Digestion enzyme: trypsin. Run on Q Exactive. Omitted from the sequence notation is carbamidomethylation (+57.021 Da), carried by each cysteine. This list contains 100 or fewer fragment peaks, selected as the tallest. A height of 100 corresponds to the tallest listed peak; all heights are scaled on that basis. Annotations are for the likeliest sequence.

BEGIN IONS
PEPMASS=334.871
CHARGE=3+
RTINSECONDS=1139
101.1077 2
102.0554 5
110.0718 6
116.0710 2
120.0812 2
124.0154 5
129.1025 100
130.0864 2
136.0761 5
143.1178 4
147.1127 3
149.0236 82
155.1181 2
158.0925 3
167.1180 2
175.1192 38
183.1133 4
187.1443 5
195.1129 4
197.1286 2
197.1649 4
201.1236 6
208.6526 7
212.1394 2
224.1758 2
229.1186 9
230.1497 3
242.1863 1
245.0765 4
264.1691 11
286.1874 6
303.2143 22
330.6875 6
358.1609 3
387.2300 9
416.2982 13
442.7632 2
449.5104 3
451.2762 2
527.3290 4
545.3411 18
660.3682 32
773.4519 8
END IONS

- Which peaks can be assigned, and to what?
  immonium K at 101.1077 | immonium E at 102.0554 | y1-NH3+ at 158.0925 | y1+ at 175.1192 | int LD-CO at 201.1236 | y3++ at 208.6526 | b2-H2O+ at 212.1394 | int LD at 229.1186 | b2+ at 230.1497 | int KL at 242.1863 | int DE at 245.0765 | y4-H2O++ at 264.1691 | y2-NH3+ at 286.1874 | y2+ at 303.2143 | y5++ at 330.6875 | int LDE at 358.1609 | y6++ at 387.2300 | y3+ at 416.2982 | y7-NH3++ at 442.7632 | y7++ at 451.2762 | y4-H2O+ at 527.3290 | y4+ at 545.3411 | y5+ at 660.3682 | y6+ at 773.4519

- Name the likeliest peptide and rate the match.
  {"TKLDELKR": "99%"}

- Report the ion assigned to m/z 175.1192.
  m/z 175.1192 is y1+: the last residue (R), charge 1+.

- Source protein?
  Nucleobindin 2 (NUCB2, A0A9L0TMZ6), residues 101 to 108 (other genes whose proteins hold it: 2).

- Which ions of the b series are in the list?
  b2.